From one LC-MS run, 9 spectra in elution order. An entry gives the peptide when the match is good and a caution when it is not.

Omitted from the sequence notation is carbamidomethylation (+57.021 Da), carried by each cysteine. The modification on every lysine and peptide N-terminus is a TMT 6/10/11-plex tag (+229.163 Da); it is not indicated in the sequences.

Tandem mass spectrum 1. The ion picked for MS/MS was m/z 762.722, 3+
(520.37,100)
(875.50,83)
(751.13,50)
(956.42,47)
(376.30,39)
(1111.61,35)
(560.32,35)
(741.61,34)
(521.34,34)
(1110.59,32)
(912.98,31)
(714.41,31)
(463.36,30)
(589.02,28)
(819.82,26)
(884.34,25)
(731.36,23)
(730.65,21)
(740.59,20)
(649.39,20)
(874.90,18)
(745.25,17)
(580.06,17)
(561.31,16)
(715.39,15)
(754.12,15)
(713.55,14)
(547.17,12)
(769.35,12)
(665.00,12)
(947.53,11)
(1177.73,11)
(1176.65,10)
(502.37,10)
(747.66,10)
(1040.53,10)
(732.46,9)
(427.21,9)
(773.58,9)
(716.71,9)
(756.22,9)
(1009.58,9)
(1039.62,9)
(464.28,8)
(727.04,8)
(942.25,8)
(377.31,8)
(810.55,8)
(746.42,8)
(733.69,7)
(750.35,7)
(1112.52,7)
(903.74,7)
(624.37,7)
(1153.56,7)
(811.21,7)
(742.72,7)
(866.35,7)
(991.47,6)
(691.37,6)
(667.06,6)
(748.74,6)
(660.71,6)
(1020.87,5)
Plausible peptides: {"SQDPTPPSAPQ(+0.98)EATEGSK": "95%"}
Explained peaks: 376.30 = y1, 377.31 = y1 M+1, 427.21 = b2-H2O, 463.36 = y2, 464.28 = y2 M+1, 502.37 = y3-H2O, 520.37 = y3, 521.34 = y3 M+1, 560.32 = b3, 561.31 = b3 M+1, 589.02 = y9++, 624.37 = y10++, 649.39 = y4, 716.71 = y12++, 750.35 = y5, 810.55 = b14-H2O++, 874.90 = b15-H2O++, 956.42 = b17++, 1039.62 = b8, 1110.59 = b9, 1176.65 = y9

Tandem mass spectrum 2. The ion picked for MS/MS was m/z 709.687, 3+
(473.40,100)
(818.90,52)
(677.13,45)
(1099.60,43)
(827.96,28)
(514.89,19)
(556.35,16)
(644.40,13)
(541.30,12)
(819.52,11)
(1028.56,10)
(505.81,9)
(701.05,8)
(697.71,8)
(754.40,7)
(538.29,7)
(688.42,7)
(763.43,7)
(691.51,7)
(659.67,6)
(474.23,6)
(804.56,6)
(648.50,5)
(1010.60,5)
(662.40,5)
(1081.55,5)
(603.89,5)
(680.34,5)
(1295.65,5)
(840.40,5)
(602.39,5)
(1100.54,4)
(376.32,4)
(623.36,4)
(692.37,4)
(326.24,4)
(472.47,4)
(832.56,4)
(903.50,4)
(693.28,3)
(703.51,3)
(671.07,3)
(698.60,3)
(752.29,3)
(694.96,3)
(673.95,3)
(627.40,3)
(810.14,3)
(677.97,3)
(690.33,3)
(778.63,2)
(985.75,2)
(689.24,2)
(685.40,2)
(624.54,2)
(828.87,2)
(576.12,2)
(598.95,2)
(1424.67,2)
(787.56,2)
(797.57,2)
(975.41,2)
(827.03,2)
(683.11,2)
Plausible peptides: {"SS(+79.97)PVCSTAPVETEPK": "90%", "S(+79.97)SPVCSTAPVETEPK": "5%"}
Too few site-determining ions to place the modification firmly.
Explained peaks (first sequence): 376.32 = y1, 473.40 = y2, 474.23 = y2 M+1, 505.81 = b7-H2O++ or y7-H2O++, 514.89 = y7++ or b7++, 541.30 = b8-H2O++ or y8-H2O++, 602.39 = y3, 644.40 = y10++, 648.50 = b10++, 662.40 = b4-H2O, 677.13 = precursor-H3PO4+++, 680.34 = b4, 685.40 = y4-H2O, 703.51 = y4, 763.43 = b12++, 818.90 = b13-H2O++, 832.56 = y5, 840.40 = b5, 1028.56 = y7 or b7, 1099.60 = y8 or b8, 1295.65 = b10, 1424.67 = b11

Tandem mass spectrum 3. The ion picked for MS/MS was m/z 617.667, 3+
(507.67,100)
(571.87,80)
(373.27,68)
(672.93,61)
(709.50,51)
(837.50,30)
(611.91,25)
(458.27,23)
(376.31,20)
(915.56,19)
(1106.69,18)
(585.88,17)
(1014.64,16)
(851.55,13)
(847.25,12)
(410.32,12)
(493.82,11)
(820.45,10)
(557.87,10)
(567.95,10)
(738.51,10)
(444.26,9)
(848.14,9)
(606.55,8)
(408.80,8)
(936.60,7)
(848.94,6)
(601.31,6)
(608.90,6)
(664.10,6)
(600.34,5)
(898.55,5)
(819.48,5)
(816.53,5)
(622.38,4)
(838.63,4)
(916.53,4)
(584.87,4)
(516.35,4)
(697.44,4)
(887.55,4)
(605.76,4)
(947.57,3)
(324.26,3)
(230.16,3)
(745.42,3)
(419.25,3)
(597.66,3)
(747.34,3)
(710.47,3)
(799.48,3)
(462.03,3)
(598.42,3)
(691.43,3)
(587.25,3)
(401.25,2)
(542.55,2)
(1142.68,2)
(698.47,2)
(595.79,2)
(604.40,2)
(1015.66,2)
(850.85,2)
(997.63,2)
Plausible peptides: {"RFDD(-18.01)AVVQSDMK": "50%", "RFD(-18.01)DAVVQSDMK": "40%"}
Too few site-determining ions to place the modification firmly.
Explained peaks (first sequence): 373.27 = b4++, 376.31 = y1, 408.80 = b5++, 419.25 = y5++, 458.27 = b6++, 507.67 = b7++, 516.35 = b2-NH3, 571.87 = b8++, 604.40 = y3-H2O, 611.91 = precursor-H2O+++, 622.38 = y3, 672.93 = b10++, 691.43 = y4-H2O, 709.50 = y4, 710.47 = y4 M+1, 738.51 = b11++, 745.42 = b4, 799.48 = b5-NH3, 816.53 = b5, 819.48 = y5-H2O, 820.45 = y5-NH3, 837.50 = y5, 838.63 = y5 M+1, 898.55 = b6-NH3, 915.56 = b6, 916.53 = b6 M+1, 936.60 = y6, 997.63 = b7-NH3, 1014.64 = b7, 1015.66 = b7 M+1, 1106.69 = y8, 1142.68 = b8

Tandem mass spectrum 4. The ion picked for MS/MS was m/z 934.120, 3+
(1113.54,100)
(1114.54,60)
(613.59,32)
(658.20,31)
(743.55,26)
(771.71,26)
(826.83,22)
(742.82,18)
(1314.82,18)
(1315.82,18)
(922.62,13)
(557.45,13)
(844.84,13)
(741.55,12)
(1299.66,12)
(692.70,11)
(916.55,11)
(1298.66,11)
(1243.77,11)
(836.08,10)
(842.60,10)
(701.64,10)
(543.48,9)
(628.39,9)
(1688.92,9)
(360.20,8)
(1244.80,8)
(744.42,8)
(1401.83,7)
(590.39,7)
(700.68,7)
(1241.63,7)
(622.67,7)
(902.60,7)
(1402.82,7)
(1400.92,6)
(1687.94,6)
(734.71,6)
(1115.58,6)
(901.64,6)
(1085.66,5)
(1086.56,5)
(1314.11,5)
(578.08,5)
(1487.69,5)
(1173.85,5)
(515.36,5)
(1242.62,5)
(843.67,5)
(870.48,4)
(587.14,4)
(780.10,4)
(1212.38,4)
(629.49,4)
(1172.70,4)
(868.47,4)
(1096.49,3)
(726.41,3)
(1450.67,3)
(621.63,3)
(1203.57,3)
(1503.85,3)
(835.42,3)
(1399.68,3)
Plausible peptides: none found

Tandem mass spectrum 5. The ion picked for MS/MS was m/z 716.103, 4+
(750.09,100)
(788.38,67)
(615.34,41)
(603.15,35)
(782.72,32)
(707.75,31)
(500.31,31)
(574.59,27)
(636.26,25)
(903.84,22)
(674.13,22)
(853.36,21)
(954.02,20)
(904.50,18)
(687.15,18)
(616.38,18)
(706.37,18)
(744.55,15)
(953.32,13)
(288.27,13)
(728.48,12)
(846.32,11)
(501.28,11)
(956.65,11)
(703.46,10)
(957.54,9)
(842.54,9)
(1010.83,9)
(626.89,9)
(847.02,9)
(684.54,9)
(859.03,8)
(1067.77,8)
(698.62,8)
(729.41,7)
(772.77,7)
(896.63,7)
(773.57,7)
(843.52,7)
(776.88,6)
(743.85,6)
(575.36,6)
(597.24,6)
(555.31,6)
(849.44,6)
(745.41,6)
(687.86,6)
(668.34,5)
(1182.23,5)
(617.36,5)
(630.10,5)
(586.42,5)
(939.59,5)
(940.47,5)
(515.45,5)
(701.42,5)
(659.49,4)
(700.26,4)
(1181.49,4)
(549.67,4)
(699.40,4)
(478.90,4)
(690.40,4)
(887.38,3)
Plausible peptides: {"HVSHVGWDPQN(+0.98)GFDVNNLDPDLR": "90%"}
Explained peaks: 288.27 = y2, 478.90 = y8++, 500.31 = y4, 501.28 = y4 M+1, 574.59 = b8++, 603.15 = b14+++, 615.34 = y5, 616.38 = y5 M+1, 636.26 = b15+++, 659.49 = y11++, 674.13 = b16+++, 687.15 = b10++, 687.86 = y12++, 690.40 = b4, 728.48 = y6, 729.41 = y6 M+1, 744.55 = b11++, 750.09 = b18+++, 788.38 = b19+++, 842.54 = y7, 846.32 = b13++ or b6, 859.03 = b21+++, 903.84 = b14++, 939.59 = y8-NH3, 953.32 = b15++, 956.65 = y8, 1010.83 = b16++, 1067.77 = b17++

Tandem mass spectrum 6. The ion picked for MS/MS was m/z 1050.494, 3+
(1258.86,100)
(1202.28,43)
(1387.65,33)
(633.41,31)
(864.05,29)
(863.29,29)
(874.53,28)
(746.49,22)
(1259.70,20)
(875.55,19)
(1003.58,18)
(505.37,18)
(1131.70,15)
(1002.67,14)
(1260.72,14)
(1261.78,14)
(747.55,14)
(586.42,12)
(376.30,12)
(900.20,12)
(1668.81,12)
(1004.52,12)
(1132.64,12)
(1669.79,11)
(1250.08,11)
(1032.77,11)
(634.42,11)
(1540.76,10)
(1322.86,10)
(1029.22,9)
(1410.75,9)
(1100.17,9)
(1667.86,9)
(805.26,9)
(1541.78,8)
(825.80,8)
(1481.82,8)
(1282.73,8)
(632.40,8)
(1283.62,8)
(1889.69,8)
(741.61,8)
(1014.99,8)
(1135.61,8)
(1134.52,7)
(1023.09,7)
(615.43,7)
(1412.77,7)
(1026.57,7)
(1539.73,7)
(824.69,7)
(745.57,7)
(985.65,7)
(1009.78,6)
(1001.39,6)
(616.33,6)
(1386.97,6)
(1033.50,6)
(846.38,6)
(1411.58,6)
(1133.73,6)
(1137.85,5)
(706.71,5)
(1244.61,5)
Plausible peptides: {"CLELEEMM(+15.99)EEQGYEEQQIQEK as its M+2 isotope": "70%", "CLELEEM(+15.99)MEEQGYEEQQIQEK as its M+2 isotope": "25%"}
Too few site-determining ions to place the modification firmly.
Explained peaks (first sequence): 376.30 = y1, 505.37 = y2, 615.43 = y3-H2O, 632.40 = b3, 633.41 = y3, 634.42 = y3 M+1, 745.57 = b4, 746.49 = y4, 747.55 = y4 M+1, 805.26 = y11++, 863.29 = b12++, 874.53 = y5 or b5, 1002.67 = y6, 1003.58 = b6, 1004.52 = b6 M+1, 1131.70 = y7, 1132.64 = y7 M+1, 1134.52 = b7, 1202.28 = y17++, 1258.86 = y18++, 1260.72 = y8, 1261.78 = y8 M+1, 1410.75 = b9, 1411.58 = b9 M+1, 1539.73 = b10, 1667.86 = b11

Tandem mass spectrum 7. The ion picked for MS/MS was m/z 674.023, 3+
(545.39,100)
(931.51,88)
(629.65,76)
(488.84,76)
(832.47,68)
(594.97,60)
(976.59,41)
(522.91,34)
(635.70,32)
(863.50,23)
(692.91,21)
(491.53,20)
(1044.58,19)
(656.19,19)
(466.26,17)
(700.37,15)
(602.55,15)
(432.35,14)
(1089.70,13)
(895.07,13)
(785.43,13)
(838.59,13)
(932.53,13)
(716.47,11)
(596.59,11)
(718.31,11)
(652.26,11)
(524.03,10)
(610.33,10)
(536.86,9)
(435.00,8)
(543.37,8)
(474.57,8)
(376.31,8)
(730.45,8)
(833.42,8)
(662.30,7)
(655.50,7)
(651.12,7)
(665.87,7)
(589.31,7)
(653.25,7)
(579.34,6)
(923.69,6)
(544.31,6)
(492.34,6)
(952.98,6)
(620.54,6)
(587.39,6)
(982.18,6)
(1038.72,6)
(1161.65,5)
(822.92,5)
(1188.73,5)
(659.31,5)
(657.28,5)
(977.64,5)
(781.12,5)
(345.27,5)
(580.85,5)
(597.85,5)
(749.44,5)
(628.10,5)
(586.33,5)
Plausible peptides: {"YINENLIVNT(+27.99)DELGR": "90%"}
Explained peaks: 345.27 = y3, 432.35 = b5++, 466.26 = y8++, 488.84 = b6++, 522.91 = y9++, 545.39 = b7++, 579.34 = y10++, 589.31 = y5, 594.97 = b8++, 620.54 = b3, 652.26 = b9++, 700.37 = y6-H2O, 716.47 = b10++, 718.31 = y6, 749.44 = b4, 832.47 = y7, 833.42 = y7 M+1, 838.59 = b12++, 863.50 = b5, 895.07 = b13++, 923.69 = b14++, 931.51 = y8, 932.53 = y8 M+1, 976.59 = b6, 977.64 = b6 M+1, 1044.58 = y9, 1089.70 = b7, 1188.73 = b8

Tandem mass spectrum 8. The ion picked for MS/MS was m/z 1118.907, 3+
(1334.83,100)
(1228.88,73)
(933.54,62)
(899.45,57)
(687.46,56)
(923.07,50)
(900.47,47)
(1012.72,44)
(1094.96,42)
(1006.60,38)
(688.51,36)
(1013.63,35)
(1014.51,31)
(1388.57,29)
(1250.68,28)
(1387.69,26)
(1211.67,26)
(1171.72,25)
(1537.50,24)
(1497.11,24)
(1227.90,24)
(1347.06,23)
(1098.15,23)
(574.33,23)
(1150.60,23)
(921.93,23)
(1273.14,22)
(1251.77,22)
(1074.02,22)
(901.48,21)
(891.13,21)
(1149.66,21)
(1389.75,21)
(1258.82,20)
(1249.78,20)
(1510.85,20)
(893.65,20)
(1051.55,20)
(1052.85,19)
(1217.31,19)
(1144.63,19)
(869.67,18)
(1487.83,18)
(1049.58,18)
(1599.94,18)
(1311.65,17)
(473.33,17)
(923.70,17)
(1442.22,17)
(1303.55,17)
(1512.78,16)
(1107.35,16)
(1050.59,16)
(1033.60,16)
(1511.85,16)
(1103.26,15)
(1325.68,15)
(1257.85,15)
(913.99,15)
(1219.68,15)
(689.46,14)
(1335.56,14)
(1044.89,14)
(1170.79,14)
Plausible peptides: {"NETIPDIPVSVDN(+0.98)LQTHTVQTASVAEMGR as its M+2 isotope": "55%", "N(+0.98)ETIPDIPVSVDNLQTHTVQTASVAEMGR as its M+2 isotope": "10%", "NETIPDIPVSVDNLQ(+0.98)THTVQTASVAEMGR as its M+2 isotope": "10%"}
Explained peaks (first sequence): 473.33 = b2, 574.33 = b3, 687.46 = b4, 869.67 = b14++, 899.45 = b6, 933.54 = b15++, 1012.72 = b7, 1013.63 = b7 M+1, 1049.58 = y10, 1052.85 = b17++, 1103.26 = b18++, 1227.90 = y23++, 1249.78 = y12, 1487.83 = y14

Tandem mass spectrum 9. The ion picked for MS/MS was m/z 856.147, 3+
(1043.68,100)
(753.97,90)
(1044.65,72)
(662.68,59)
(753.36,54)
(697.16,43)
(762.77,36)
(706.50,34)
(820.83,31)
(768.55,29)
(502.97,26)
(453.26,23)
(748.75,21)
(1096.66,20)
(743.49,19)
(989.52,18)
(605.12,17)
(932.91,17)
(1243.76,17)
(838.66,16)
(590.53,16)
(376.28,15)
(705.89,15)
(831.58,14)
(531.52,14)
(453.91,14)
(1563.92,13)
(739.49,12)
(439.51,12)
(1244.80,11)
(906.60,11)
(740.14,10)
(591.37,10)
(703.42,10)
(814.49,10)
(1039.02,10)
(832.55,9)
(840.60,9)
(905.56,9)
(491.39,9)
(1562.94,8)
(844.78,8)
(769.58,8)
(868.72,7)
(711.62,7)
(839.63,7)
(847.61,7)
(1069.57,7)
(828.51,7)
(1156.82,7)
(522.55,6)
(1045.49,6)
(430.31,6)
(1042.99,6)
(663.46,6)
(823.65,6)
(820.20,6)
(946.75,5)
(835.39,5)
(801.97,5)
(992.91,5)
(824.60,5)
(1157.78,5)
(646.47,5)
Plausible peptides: {"TVPLAGHVGFDSLPDQLVN(+0.98)K": "95%"}
Explained peaks: 376.28 = y1, 430.31 = b2, 453.26 = b7++, 491.39 = y2, 502.97 = b8++, 531.52 = b9++, 590.53 = y3, 605.12 = b10++, 662.68 = b11++, 697.16 = b12-H2O++, 703.42 = y4, 705.89 = b12++, 711.62 = b5, 753.36 = y11++, 762.77 = b13++, 768.55 = b6, 769.58 = b6 M+1, 801.97 = b14-H2O++, 814.49 = y5-NH3, 831.58 = y5, 832.55 = y5 M+1, 868.72 = b15++, 905.56 = b7, 932.91 = b16++, 946.75 = y6, 989.52 = b17++, 1039.02 = b18++, 1043.68 = y7, 1044.65 = y7 M+1, 1156.82 = y8, 1157.78 = y8 M+1, 1243.76 = y9, 1244.80 = y9 M+1, 1562.94 = y12

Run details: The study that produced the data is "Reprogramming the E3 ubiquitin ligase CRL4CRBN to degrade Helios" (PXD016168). The material is from Homo sapiens. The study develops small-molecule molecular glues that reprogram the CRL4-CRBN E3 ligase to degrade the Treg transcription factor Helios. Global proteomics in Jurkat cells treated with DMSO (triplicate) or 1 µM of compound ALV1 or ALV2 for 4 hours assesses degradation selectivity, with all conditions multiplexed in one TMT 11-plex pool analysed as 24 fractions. Experimental condition: run type: fraction series; strain: Jurkat; material: cells; health: T-cell acute lymphoblastic leukemia cell line; time: 4 hours; tmt channels: vehicle (DMSO) x3, ALV1 1 µM, ALV2 1 µM; fraction: 14. The proteins were cleaved with trypsin. Spectra from Orbitrap Fusion Lumos, fragmentation method CID. Expect fragment mass errors of up to 0.5 m/z.